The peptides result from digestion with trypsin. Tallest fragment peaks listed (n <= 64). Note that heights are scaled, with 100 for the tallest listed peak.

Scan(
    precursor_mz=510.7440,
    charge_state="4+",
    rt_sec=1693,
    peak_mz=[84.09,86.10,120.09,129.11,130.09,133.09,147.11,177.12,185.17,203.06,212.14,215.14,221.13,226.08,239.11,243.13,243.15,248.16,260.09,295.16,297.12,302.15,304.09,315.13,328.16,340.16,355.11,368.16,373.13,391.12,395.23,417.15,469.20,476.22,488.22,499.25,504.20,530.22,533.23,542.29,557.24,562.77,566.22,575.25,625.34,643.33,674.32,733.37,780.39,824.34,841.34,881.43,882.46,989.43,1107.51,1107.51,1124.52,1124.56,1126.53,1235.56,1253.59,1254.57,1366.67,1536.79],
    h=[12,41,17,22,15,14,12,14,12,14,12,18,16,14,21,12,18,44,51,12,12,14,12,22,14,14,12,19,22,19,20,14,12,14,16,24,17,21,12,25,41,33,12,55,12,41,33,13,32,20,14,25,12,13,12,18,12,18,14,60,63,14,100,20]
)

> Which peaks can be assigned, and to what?
147.11 [y1], 248.16 [y2], 395.23 [y3], 542.29 [y4], 1124.52 [y9], 562.77 [y9 2+], 1253.59 [y10], 1366.67 [y11], 733.37 [y12 2+], 1536.79 [y13], 203.06 [b2], 260.09 [b3], 391.12 [b4], 575.25 [b6], 674.32 [b7], 625.34 [y5-H2O], 1107.51 [y9-NH3], 1235.56 [y10-H2O], 557.24 [b6-H2O], 215.14 [int IE-CO], 239.11 [int TH], 243.13 [int IE], 304.09 [int DGM], 340.16 [int THT], 469.20 [int ETHT]

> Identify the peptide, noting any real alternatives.
1. SDGMLAVIENETHTFFTK (prob. 99%)

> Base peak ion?
m/z 1366.67, ion y11, the last 11 residues (IENETHTFFTK), charge 1+.

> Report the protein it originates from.
Beta sliding clamp (B0X41_02475, A0AB36KEU4, Helicobacter pylori), residues 219 to 236 (shared; other genes: 13).

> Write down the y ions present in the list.
y1, y2, y3, y4, y9, y10, y11, y12 and y13.